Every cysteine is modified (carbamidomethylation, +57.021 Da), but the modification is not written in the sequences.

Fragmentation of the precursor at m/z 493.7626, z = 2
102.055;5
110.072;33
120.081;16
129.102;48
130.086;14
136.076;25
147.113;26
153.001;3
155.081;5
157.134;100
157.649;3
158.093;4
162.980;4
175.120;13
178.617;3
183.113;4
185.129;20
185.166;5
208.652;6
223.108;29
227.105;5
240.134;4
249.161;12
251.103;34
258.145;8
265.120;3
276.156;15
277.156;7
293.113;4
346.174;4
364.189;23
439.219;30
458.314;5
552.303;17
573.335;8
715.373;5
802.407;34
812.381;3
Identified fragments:
y1: 147.11
y2: 276.16
y3: 439.22
y4: 552.30
y5: 715.37
y6: 802.41
b2: 185.13
y1-H2O: 129.10
y1-NH3: 130.09
y2-H2O: 258.15
a2: 157.13
int(SY-CO): 223.11
int(YL-CO): 249.16
int(SY): 251.10
int(YE-CO): 265.12
int(YL): 277.16
int(YE): 293.11
int(LSY-H2O): 346.17
int(LSY): 364.19
imm(E): 102.06
imm(Y): 136.08
Candidate sequences:
  ALSYLYEK, 99%
Calculated mass: 985.5120 Da
Explained intensity: 79%
Cleavages seen: 6 of 7
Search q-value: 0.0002
Protein match: Kynurenine--oxoglutarate transaminase 3 (KYAT3, Q6YP21)
Residues: 109-116
Species: Homo sapiens
Neutral mass: 985.511 Da
Order not fixed by the main ion series: A1-L2

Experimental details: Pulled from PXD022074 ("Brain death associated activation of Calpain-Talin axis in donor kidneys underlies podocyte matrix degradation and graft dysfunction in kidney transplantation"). The sample was obtained from Homo sapiens. Sample details: run type: fraction series; material: kidney cortex biopsy, pooled; fraction: gel slice 15. Proteins were cut into peptides with trypsin. Acquired on Q Exactive HF.